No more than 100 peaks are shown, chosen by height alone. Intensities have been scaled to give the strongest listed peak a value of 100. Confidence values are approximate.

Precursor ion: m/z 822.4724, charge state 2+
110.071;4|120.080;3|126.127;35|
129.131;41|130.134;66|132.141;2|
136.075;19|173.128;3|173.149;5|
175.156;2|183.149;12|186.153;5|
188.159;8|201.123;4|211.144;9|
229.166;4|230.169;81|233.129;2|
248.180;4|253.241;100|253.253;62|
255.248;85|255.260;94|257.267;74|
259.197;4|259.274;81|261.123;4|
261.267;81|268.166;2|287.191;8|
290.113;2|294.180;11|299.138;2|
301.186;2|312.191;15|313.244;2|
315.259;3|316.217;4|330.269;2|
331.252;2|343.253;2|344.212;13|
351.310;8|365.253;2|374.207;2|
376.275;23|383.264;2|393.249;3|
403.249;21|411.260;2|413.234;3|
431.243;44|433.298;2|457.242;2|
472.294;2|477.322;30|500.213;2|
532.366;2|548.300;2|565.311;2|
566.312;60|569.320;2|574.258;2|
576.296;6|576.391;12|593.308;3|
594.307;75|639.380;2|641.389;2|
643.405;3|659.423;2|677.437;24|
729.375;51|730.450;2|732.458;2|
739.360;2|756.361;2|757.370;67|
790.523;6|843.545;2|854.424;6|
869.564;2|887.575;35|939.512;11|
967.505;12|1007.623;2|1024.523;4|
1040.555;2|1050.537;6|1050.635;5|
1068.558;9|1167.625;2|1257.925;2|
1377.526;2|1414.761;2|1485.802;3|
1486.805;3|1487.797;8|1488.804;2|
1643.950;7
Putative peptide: [TMT6plex]-GGSYYPITVTK[TMT6plex]
P(correct): 99%
Mass error: -2.0 ppm
Explained intensity: 52%
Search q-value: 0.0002
Protein: methylcrotonoyl-CoA carboxylase (MGAL_10B089608, A0A8B6HAN5)
Location: 144-154
Taxon: Mytilus galloprovincialis
Precursor neutral mass: 1642.930 Da
Peak annotations:
- y1 +K[TMT6plex], 376.275
- y2 +T, 477.322
- y3 +V, 576.391
- y4 +T, 677.437
- y5 +I, 790.523
- y6 +P, 887.575
- y7 +Y, 1050.635
- b1 +[TMT6plex]-G, 287.191
- b2 +G, 344.212
- b3 +S, 431.243
- b4 +Y, 594.307
- b5 +Y, 757.370
- b6 +P, 854.424
- b7 +I, 967.505
- b8 +T, 1068.558
- b9 +V, 1167.625
- y4-H2O, 659.423
- y6-H2O, 869.564
- b3-H2O, 413.234
- b4-H2O, 576.296
- b5-H2O, 739.360
- b8-H2O, 1050.537
- a1, 259.197
- a2, 316.217
- a3, 403.249
- a4, 566.312
- a5, 729.375
- a7, 939.512
- a8, 1040.555
- internal PIT-H2O, 294.180
- internal PIT, 312.191
- internal YPI, 374.207
- internal PITV, 411.260
- Y immonium, 136.075
- whole tag, 230.169
- reporter ion, 126.127
- reporter ion, 129.131
- reporter ion, 130.134

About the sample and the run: Sample from Mytilus galloprovincialis. Conditions of this sample: material: oocytes; multiplexed conditions: seawater control, DMSO 1.5 M, ethylene glycol 1.5 M, each cryoprotectant with flash freezing or monitored slow freezing; fraction: 5. Protease: trypsin. The measurements were made on LTQ Orbitrap Elite.